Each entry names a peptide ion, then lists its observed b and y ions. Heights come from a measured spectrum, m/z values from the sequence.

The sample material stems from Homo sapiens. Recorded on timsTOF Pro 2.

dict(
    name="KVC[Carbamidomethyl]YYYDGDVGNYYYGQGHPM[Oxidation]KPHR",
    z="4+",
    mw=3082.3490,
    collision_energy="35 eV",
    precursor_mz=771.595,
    mz=np.array([580.791,660.782,662.322,714.328,743.854,781.414,825.386,877.391,910.918,1164.467,1263.535]),
    intensity=np.array([100,48,64,31,53,39,35,46,35,25,58]),
    label=["y10²⁺","b11²⁺","y11²⁺","b5","y12²⁺","y6","y13²⁺","b6","y15²⁺","b9","b10"]
)

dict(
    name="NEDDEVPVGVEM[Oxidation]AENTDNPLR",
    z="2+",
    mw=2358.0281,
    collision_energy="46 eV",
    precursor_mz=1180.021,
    mz=np.array([385.256,499.299,603.189,702.258,829.416,898.379,1029.496,1054.469,1657.785]),
    intensity=np.array([94,54,72,47,18,39,100,69,31]),
    label=["y3","y4","b5","b6","y7","b8","y9","b10","y15"]
)

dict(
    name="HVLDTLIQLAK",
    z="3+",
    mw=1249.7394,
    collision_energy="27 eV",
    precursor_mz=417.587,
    mz=np.array([237.135,459.293,465.246,566.293,572.377,679.377,685.461]),
    intensity=np.array([96,100,64,54,77,27,62]),
    label=["b2","y4","b4","b5","y5","b6","y6"]
)

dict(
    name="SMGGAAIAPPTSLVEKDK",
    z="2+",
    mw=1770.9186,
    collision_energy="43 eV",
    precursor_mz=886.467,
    mz=np.array([333.123,404.160,475.197,588.281,618.346,659.318,731.430,756.371,954.471,1016.562,1041.503,1113.615,1184.652,1297.736,1368.773]),
    intensity=np.array([29,49,83,44,29,96,5,62,29,39,13,43,100,37,47]),
    label=["b4","b5","b6","b7","y5","b8","y6","b9","b11","y9","b12","y10","y11","y12","y13"]
)

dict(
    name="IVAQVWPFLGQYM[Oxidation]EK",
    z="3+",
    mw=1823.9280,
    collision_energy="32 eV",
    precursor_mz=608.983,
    mz=np.array([423.191,442.713,511.324,516.247,564.773,586.254,697.403,707.347,771.334,884.418,1054.608,1128.539]),
    intensity=np.array([60,80,94,46,57,31,90,70,100,48,65,36]),
    label=["y3","y7²⁺","b5","y8²⁺","y9²⁺","y4","b6","y11²⁺","y6","y7","b9","y9"]
)

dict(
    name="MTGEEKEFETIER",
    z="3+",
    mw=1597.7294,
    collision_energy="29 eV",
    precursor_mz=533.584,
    mz=np.array([417.246,476.708,518.293,590.796,647.336,655.317,676.297,683.828,734.352,794.404,805.340,923.447,952.408]),
    intensity=np.array([49,71,29,24,39,56,37,44,100,37,32,46,19]),
    label=["y3","b8²⁺","y4","y9²⁺","y5","y10²⁺","b6","y11²⁺","y12²⁺","y6","b7","y7","b8"]
)

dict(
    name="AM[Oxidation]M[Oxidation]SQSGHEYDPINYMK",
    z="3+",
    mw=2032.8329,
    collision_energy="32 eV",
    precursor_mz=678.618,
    mz=np.array([366.115,383.202,441.217,453.147,496.184,522.247,635.229,655.298,683.756,683.808,727.324,740.298,765.396,791.354,834.870,880.423,908.387,981.905,1043.487,1172.529,1269.451]),
    intensity=np.array([37,50,43,55,69,50,42,47,57,52,45,31,67,62,36,100,64,26,34,59,59]),
    label=["b3","y6²⁺","y3","b4","b9²⁺","y8²⁺","b11²⁺","y10²⁺","b12²⁺","y11²⁺","y12²⁺","b13²⁺","y6","y13²⁺","y14²⁺","y7","y15²⁺","y16²⁺","y8","y9","b11"]
)

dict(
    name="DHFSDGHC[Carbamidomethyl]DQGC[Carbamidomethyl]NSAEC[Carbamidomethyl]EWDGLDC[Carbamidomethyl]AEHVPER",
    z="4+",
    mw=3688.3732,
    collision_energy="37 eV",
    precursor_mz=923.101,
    mz=np.array([401.214,602.221,628.723,637.342,708.738,796.301,856.870,909.316,989.331,1001.407,1204.405,1310.018]),
    intensity=np.array([42,33,44,58,67,41,13,100,61,17,42,54]),
    label=["y3","b5","b11²⁺","y5","b12²⁺","b7","y14²⁺","b16²⁺","b17²⁺","y16²⁺","b20²⁺","y22²⁺"]
)

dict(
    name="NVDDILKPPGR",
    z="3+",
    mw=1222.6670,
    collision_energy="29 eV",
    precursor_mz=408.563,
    mz=np.array([213.627,214.119,232.140,277.674,329.193,426.246,444.173,448.272,505.785,554.341,555.319,557.257,667.425,670.341,780.509,798.436,895.488,895.536,1010.563]),
    intensity=np.array([13,12,8,9,27,100,3,9,21,37,12,6,23,8,8,6,6,6,6]),
    label=["y4²⁺","b2","y2","y5²⁺","y3","y4","b4","y8²⁺","y9²⁺","y5","y10²⁺","b5","y6","b6","y7","b7","b8","y8","y9"]
)

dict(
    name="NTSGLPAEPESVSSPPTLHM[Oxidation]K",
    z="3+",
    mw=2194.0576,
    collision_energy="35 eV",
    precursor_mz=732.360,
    mz=np.array([360.151,420.226,431.207,473.235,544.291,645.339,713.356,770.368,839.444,861.922,918.464,990.491]),
    intensity=np.array([75,100,69,65,41,32,59,24,49,27,62,95]),
    label=["b4","y7²⁺","y3","b5","y4","y5","y13²⁺","b8","y7","y16²⁺","y17²⁺","y19²⁺"]
)

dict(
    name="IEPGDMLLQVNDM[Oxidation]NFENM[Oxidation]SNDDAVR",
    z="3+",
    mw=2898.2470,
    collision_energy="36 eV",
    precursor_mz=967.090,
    mz=np.array([575.278,776.353,869.444,902.349,951.883,997.502,1096.571,1166.474,1313.543]),
    intensity=np.array([28,36,74,100,59,63,83,48,98]),
    label=["y5","y7","b8","y15²⁺","y16²⁺","b9","b10","y10","y11"]
)